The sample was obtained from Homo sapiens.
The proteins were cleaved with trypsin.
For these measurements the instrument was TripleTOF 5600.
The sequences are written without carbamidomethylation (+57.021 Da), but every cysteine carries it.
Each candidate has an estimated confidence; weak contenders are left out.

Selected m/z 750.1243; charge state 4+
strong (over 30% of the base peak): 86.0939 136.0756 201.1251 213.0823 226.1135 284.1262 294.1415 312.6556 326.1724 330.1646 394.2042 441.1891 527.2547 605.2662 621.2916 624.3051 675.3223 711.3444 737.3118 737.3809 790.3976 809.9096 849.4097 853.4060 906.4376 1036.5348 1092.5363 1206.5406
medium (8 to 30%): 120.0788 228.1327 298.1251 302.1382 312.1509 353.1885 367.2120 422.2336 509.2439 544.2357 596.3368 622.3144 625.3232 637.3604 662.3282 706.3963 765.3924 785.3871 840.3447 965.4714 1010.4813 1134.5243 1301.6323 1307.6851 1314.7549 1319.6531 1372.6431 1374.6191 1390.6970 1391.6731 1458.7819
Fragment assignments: y5 = 621.2916, y7 = 849.4097, y8 = 906.4376, y10 = 1206.5406, y11 = 1319.6531, y12 = 1390.6970, y14^2 = 809.9096, b6 = 596.3368, b10 = 1036.5348, y3-H2O = 353.1885, y11-H2O = 1301.6323, y12-H2O = 1372.6431, b8-H2O = 790.3976, internal-SVD-H2O = 284.1262, internal-SVD = 302.1382, internal-DPL = 326.1724, internal-ETV = 330.1646, internal-PQSVDP = 624.3051, immonium L/I = 86.0939, immonium Y = 136.0756
First choice: ALPQSVDPLDIETVEAINWGLDSYSHK
P(correct): 0.90
Formula: C134H205N33O45
Error: -2.9 ppm
Explained intensity: 40%
Bond coverage: 9 of 26
From protein: FHF complex subunit HOOK interacting protein 2A (FHIP2A, Q5W0V3)
Protein positions: 319-345
Species: Homo sapiens
Precursor neutral mass: 2996.468 Da